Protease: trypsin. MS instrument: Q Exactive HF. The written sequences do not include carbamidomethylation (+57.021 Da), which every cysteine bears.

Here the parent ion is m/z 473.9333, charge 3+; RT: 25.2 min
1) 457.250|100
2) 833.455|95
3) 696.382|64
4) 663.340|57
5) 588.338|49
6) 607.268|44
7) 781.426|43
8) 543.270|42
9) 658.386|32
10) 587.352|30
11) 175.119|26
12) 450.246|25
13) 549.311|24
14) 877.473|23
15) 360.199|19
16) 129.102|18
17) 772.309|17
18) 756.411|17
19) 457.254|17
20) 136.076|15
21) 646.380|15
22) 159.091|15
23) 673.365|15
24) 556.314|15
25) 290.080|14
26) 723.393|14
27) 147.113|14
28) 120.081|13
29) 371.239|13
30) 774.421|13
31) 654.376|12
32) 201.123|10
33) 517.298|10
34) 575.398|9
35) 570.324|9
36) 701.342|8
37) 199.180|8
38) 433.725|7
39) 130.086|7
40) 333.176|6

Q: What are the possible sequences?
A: AAAHVVFPAVPAGGR
Probability correct: 0.99

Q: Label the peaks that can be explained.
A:
| m/z | ion |
|---|---|
| 175.119 | y1 |
| 360.199 | y4 |
| 457.250 | y5 |
| 556.314 | y6 |
| 450.246 | b5 |
| 549.311 | b6 |
| 696.382 | b7 |
| 120.081 | Imm-F |

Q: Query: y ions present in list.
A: y1, y4, y5 and y6.

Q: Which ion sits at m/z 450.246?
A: m/z 450.246 is labelled b5, which refers to the first 5 residues (AAAHV), charge 1+.